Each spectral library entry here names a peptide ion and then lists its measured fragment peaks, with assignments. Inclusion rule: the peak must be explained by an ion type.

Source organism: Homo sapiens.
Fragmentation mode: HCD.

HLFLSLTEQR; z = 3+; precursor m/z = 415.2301
(110.071,30) imm(H),(120.081,26) imm(F),
(175.119,20) y1,(203.103,4) int. TE-CO,
(223.155,23) a2,(231.096,7) int. TE,
(233.165,10) int. LF-CO,(251.150,59) b2,
(261.159,4) int. LF,(286.150,16) y2-NH3,
(303.177,65) y2,(380.208,42) b3-H2O,
(398.217,44) b3,(432.219,40) y3,
(511.301,24) b4,(533.267,100) y4,
(570.340,4) a5,(580.322,44) b5-H2O,
(598.333,24) b5,(628.340,14) y5-H2O,
(646.352,19) y5,(693.413,4) b6-H2O,
(715.371,17) y6-H2O,(733.388,8) y6,
(828.456,4) y7-H2O
Reliability: 99%

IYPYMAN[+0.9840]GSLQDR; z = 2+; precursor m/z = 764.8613
(136.076,37) imm(Y),(175.119,19) y1,
(233.129,86) int. YP-CO,(249.160,50) a2,
(261.124,99) int. YP,(267.117,5) int. YM-CO,
(277.156,23) b2,(290.147,2) y2,
(295.110,2) int. YM,(374.209,6) b3,
(392.164,35) int. PYM,(418.205,2) y3,
(424.189,3) int. YPY,(463.201,17) int. PYMA,
(531.287,2) y4,(578.229,12) int. PYMAN[+0.9840],
(617.784,7) y11-H2O++,(626.787,100) y11++,
(675.344,68) y6,(708.317,15) y12++,
(772.361,5) y7-H2O,(773.344,7) y7-NH3,
(790.370,87) y7,(844.388,5) y8-NH3,
(861.407,98) y8,(992.449,98) y9,
(1155.512,33) y10,(1252.565,61) y11
Reliability: 99%

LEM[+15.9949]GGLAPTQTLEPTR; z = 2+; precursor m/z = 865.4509
(205.065,4) int. M[+15.9949]G,(243.135,3) b2,
(262.087,6) int. M[+15.9949]GG,(277.087,3) int. EM[+15.9949],
(373.222,26) y3,(375.172,6) int. M[+15.9949]GGL,
(390.172,5) b3,(440.217,3) b5-CH4SO,
(486.208,7) b5-H2O,(502.265,8) y4,
(504.216,5) b5,(521.784,3) y9++,
(553.302,5) b6-CH4SO,(589.306,6) a6,
(615.350,4) y5,(617.303,6) b6,
(624.337,8) b7-CH4SO,(660.344,5) a7,
(670.334,5) b7-H2O,(688.338,9) b7,
(716.399,6) y6,(744.380,2) y14++,
(833.444,3) parent-CH4SO++,(844.454,3) y7,
(1025.542,3) y9-NH3,(1042.560,100) y9,
(1113.598,44) y10,(1226.690,9) y11,
(1283.711,6) y12,(1340.729,15) y13
Reliability: 99%